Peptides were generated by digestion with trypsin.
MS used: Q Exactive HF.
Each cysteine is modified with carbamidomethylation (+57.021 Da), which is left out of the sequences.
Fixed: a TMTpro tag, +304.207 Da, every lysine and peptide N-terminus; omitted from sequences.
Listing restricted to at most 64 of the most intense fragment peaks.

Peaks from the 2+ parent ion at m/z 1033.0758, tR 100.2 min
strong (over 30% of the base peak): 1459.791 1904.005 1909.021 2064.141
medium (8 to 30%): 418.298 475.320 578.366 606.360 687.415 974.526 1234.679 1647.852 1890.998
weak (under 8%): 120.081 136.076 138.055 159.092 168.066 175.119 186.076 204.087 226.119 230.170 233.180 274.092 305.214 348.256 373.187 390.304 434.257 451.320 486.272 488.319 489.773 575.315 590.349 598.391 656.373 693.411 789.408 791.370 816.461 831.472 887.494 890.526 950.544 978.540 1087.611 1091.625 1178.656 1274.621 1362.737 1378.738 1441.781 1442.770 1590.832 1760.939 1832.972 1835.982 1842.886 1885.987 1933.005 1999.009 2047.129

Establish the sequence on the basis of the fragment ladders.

Precursor m/z 1033.0758 at 2+ works out to 2064.137 Da neutral mass.

y ladder, starting at 19.018 for water plus a proton, read from the C-terminus:
y1 175.119: +156.101 = R
y? 488.319: +313.200 = unidentified residues
y? 687.415: +199.096 = a gap that may be A + Q (this step gives no order)
y? 816.461: +129.046 = E
y? 887.494: +71.033 = A
y? 974.526: +87.032 = S
y? 1087.611: +113.085 = L/I
y? 1234.679: +147.068 = F
y? 1362.737: +128.058 = Q
y? 1459.791: +97.054 = P
y? 1590.832: +131.041 = M
y? 1647.852: +57.020 = G
Remaining mass between the last y ion and MH+: 417.29 = L/I with the terminal +304.21

b series | from N-terminus | start H+ (1.007):
b1 418.298: +417.291 = L/I with the terminal +304.21
b2 475.320: +57.022 = G
b3 606.360: +131.040 = M
b5 831.472: +225.112 = a gap that may be P + Q (this step gives no order)
b6 978.540: +147.068 = F
b7 1091.625: +113.085 = L/I
b8 1178.656: +87.031 = S
b10 1378.738: +200.082 = a gap that may be A + E (this step gives no order)

The steps fix LGMPQFLSAE(199.096 Da)(313.200 Da)R, where a mass stands for residues that they leave open. Each L may be isoleucine.

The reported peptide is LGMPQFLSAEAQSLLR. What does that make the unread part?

The gap of 199.096 is AQ, calculated 199.096.
The gap of 313.200 is SLL, calculated 313.200.
Whole peptide: calculated 2064.136 Da, measured 2064.137.

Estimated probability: 0.99
Fragment ions: imm F at 120.081, y1 at 175.119, int PQ at 226.119, tag ion at 305.214, int PQF at 373.187, a1 at 390.304, b1 at 418.298, b2 at 475.320, int PQFL at 486.272, y4 at 488.319, a3 at 578.366, b3 at 606.360, y6 at 687.415, y7 at 816.461, b5 at 831.472, y8 at 887.494, a6 at 950.544, y9 at 974.526, b6 at 978.540, y10 at 1087.611, b7 at 1091.625, b8 at 1178.656, y11 at 1234.679, y12 at 1362.737, b10 at 1378.738, y13-H2O at 1441.781, y13-NH3 at 1442.770, y13 at 1459.791, y14 at 1590.832, y15 at 1647.852